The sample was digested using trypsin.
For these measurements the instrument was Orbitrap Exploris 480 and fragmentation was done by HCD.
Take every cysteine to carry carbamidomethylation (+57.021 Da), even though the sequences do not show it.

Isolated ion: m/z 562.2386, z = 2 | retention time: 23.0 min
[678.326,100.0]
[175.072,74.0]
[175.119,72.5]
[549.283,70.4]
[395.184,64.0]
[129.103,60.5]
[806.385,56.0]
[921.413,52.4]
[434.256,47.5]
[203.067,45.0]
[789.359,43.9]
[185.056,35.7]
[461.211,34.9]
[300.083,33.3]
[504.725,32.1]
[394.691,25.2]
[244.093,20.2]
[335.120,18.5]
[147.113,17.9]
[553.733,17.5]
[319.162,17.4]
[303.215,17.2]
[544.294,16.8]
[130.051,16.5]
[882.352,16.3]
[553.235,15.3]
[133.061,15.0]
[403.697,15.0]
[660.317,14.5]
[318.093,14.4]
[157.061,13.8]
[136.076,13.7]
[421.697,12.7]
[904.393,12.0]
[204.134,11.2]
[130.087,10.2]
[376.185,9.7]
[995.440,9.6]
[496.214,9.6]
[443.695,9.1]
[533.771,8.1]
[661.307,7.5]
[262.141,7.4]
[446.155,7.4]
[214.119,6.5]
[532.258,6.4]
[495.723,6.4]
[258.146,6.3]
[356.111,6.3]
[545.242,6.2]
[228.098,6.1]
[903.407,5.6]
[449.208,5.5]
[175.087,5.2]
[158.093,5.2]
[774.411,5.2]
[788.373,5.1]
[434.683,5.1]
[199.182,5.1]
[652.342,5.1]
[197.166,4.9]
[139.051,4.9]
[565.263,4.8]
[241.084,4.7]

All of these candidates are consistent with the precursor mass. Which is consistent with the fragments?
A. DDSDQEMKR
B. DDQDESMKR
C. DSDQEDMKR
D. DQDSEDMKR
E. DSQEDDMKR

C
Number of matched b and y ions: 7 for A, 4 for B, 13 for C, 8 for D and 8 for E.

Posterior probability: 0.99
Assigned peaks: 678.326: y(5), 175.072: a(2), 175.119: y(1), 549.283: y(4), 395.184: y(6)-NH3(2+), 806.385: y(6), 921.413: y(7), 434.256: y(3), 203.067: b(2), 789.359: y(6)-NH3, 185.056: b(2)-H2O, 461.211: y(7)(2+), 300.083: b(3)-H2O, 504.725: y(8)(2+), 394.691: y(6)-H2O(2+), 244.093: int(DQ), 553.733: precursor-H2O(2+)+i, 303.215: y(2), 553.235: precursor-H2O(2+), 403.697: y(6)(2+), 660.317: y(5)-H2O, 318.093: b(3), 904.393: y(7)-NH3, 496.214: y(8)-NH3(2+), 446.155: b(4), 532.258: y(4)-NH3, 495.723: y(8)-H2O(2+), 903.407: y(7)-H2O, 158.093: y(1)-NH3, 788.373: y(6)-H2O